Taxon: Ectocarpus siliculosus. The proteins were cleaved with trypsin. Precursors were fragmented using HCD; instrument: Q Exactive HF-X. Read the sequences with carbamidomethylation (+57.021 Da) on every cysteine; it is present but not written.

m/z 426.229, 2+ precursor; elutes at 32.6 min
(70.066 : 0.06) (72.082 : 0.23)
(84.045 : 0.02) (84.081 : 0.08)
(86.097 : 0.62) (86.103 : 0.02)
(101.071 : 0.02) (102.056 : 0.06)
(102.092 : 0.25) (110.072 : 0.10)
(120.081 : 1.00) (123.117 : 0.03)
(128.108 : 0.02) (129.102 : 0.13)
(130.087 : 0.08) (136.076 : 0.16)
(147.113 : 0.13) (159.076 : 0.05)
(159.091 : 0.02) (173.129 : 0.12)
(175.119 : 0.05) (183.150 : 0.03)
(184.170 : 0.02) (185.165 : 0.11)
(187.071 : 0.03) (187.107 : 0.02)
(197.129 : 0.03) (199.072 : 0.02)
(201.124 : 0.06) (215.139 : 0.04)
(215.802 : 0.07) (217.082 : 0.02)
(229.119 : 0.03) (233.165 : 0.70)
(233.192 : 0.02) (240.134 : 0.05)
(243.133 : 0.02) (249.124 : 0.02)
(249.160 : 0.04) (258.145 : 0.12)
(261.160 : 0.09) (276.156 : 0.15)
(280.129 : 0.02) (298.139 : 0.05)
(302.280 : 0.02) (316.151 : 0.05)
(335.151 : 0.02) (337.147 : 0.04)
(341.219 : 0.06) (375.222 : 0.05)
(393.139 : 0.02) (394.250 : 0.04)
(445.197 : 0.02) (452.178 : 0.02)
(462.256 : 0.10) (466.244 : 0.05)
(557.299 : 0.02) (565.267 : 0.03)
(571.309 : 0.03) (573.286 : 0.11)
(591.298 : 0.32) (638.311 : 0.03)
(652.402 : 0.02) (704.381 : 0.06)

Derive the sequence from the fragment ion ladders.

The precursor, m/z 426.229 with charge state 2+, has neutral mass 850.443 Da.

y series | from C-terminus | start H2O + H+ (19.018):
y1 147.113: +128.095 = K
y2 276.156: +129.043 = E
y3 375.222: +99.066 = V
y4 462.256: +87.034 = S
y5 591.298: +129.042 = E
y6 704.381: +113.083 = L/I
Remaining mass between the last y ion and MH+: 147.07 = F

The peptide in the match is FIESVEK, at 850.444 Da by calculation. These steps cannot tell L from I.

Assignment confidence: 99%
Ion assignments: V immonium (72.082); E-H2O immonium (84.045); K-NH3 immonium (84.081); L/I immonium (86.097); E immonium (102.056); F immonium (120.081); y1-H2O (129.102); y1-NH3 (130.087); y1 (147.113); internal SV (187.107); internal ES-H2O (199.072); internal VE-CO (201.124); internal IE-CO (215.139); internal ES (217.082); internal VE (229.119); a2 (233.165); internal IE (243.133); y2-H2O (258.145); b2 (261.160); y2 (276.156); internal ESV-H2O (298.139); internal ESV (316.151); y3 (375.222); y4 (462.256); y5-H2O (573.286); y5 (591.298); y6 (704.381)